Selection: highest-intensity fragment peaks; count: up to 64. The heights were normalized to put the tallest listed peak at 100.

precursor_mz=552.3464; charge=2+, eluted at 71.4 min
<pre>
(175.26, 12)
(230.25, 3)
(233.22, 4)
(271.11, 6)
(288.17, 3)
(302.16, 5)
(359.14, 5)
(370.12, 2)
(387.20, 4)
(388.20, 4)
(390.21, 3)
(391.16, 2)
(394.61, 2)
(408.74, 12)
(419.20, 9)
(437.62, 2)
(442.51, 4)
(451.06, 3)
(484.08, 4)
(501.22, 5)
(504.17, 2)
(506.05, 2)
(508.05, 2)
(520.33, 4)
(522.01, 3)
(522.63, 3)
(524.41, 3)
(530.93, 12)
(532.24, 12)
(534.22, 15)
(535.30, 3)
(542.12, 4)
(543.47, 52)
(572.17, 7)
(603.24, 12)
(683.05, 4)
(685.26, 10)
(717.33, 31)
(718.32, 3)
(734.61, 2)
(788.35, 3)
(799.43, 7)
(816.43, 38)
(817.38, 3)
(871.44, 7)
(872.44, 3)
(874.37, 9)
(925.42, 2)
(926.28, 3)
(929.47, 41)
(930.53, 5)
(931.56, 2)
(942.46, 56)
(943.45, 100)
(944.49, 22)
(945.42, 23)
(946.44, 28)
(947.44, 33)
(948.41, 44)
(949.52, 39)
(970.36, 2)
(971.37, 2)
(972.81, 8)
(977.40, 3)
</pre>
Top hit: (tmtpro)-NLANVIR (secure, 99%)
Error: -0.1 ppm
Matched intensity: 33%
Specificity: one end was not made by the enzyme
Peaks accounted for: 543.47: precursor-H2O++, 929.47: b6, 816.43: b5, 717.33: b4, 532.24: b2, 603.24: b3, 685.26: y6, 419.20: b1, 572.17: y5, 799.43: b5-NH3, 271.11: y2-NH3, 930.53: b6 M+1, 501.22: y4, 387.20: y3, 817.38: b5 M+1, 288.17: y2, 718.32: b4 M+1, 504.17: a2, 370.12: y3-NH3

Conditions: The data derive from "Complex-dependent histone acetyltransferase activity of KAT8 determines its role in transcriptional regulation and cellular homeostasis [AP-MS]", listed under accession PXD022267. Biological source: Homo sapiens. The study examines how the acetyltransferase KAT8 acts within the NSL and MSL complexes in human cells. For this interactome part, FLAG-tagged NSL complex members (KANSL2, KANSL3, KAT8) were immunoprecipitated from THP-1 cells and compared with parental THP-1 cells, four replicates each, multiplexed with TMTpro. Anti-FLAG M2 immunoprecipitation from THP-1 lysates, on-bead LysC/trypsin digestion, TMTpro 16-plex labelling, high-pH reversed-phase fractionation into superfractions; nanoAcquity UPLC, 50 cm EasySpray column, Orbitrap Fusion Lumos SPS-MS3. Conditions of this sample: strain: THP-1; material: cells, anti-FLAG immunoprecipitate; treatment: anti-FLAG pull-down; mixed bait: parental, FLAG-KANSL2, FLAG-KANSL3, FLAG-KAT8. Proteolysis: trypsin. The peptide ions were fragmented by CID; the mass spectrometer was Orbitrap Fusion Lumos. Expect fragment mass errors of up to 0.5 m/z.